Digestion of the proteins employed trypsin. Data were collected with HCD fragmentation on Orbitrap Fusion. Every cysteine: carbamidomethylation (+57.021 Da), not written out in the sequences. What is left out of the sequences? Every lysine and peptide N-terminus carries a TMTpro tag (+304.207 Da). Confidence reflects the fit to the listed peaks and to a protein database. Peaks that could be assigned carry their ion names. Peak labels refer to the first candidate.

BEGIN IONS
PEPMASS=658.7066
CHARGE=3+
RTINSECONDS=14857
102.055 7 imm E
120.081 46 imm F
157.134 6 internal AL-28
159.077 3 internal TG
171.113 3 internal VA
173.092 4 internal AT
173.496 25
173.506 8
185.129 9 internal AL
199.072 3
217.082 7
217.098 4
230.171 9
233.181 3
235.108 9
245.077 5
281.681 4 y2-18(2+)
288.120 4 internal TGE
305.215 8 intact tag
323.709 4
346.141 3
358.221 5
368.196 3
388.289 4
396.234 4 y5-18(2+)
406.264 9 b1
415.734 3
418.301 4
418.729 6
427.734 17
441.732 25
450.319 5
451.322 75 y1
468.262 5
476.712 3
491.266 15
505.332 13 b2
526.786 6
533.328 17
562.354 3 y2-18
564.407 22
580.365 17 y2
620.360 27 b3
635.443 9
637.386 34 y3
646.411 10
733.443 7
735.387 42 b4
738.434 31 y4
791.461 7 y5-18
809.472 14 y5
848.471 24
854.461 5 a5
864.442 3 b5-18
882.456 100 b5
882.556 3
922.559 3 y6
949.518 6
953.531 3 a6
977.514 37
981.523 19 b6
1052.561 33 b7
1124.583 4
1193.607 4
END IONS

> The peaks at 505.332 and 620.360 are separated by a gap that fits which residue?
Measured gap 115.028 versus residue mass 115.027: a match to aspartate (D).

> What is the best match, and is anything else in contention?
TVDN(+0.98)FVALATGEK
ID confidence: 99%
Other contenders: none

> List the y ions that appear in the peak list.
y1, y2, y3, y4, y5 and y6.

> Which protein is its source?
Peptidyl-prolyl cis-trans isomerase B (Ppib, P24369), residues 72 to 84.